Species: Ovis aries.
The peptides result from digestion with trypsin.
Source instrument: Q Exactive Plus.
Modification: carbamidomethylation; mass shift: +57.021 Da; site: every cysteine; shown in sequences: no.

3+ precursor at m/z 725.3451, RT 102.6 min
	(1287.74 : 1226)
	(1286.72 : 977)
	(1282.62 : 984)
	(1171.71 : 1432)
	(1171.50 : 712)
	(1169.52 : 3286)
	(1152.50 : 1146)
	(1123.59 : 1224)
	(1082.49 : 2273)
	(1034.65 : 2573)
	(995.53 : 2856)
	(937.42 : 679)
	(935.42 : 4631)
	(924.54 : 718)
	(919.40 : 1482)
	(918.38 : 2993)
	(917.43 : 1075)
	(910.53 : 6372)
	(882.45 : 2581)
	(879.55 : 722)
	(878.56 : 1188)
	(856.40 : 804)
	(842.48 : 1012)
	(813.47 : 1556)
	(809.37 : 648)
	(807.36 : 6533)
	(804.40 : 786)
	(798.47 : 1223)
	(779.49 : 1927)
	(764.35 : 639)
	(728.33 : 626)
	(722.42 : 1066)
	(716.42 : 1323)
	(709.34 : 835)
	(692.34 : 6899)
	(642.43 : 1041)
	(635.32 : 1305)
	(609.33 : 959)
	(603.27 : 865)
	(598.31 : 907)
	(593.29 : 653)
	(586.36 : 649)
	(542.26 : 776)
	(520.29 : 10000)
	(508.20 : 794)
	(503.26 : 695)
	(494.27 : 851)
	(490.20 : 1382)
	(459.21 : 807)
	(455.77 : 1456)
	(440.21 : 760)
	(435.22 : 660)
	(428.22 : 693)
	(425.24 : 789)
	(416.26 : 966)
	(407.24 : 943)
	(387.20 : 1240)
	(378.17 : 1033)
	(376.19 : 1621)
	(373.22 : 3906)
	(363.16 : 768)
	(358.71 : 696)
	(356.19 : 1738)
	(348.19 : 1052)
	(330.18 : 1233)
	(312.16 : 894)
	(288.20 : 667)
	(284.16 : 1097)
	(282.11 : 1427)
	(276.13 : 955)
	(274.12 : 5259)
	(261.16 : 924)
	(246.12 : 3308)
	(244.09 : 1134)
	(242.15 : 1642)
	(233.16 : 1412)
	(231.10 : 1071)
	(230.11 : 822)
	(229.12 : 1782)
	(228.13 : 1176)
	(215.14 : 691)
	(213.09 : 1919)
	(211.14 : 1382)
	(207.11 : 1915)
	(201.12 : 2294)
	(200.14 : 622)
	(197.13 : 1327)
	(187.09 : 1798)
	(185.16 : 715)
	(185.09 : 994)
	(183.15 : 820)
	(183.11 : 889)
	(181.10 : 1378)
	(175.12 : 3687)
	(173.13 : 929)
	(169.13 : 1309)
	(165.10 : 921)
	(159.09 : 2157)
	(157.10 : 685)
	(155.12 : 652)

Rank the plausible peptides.
SWLQTEFLSFQDGDFPTR, probability 99%

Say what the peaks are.
y4 at 520.29, y6 at 692.34, y7 at 807.36, b2 at 274.12, y8 at 935.42, y3 at 373.22, y1 at 175.12, a2 at 246.12, y10 at 1169.52, y8-NH3 at 918.38, int. LS at 201.12, y9 at 1082.49, immonium W at 159.09, int. TE-H2O at 213.09, y3-NH3 at 356.19, int. LQ at 242.15, int. FL-CO at 233.16, y5 at 635.32, b3 at 387.20, int. FLS-H2O at 330.18, y10-NH3 at 1152.50, int. QD at 244.09, int. TE at 231.10, int. FLS at 348.19, int. TEF at 378.17, y11 at 1282.62, int. FQ at 276.13, int. LS-CO at 173.13, int. FL at 261.16, b5-H2O at 598.31, int. LS-H2O at 183.11, int. QT at 230.11, y8-H2O²⁺ at 459.21, int. SFQ at 363.16, y4-NH3 at 503.26, b6-NH3 at 728.33

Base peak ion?
Peak at m/z 520.29, assigned y4: the last 4 residues (FPTR), charge 1+.

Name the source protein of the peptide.
Acrosin-binding protein (JEQ12_015028, A0A836D5L5), residues 675 to 692 (shared; other genes: 1).

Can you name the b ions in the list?
b2 and b3.

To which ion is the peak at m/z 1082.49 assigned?
The ion at m/z 1082.49 is y9, corresponding to the last 9 residues (FQDGDFPTR), charge 1+.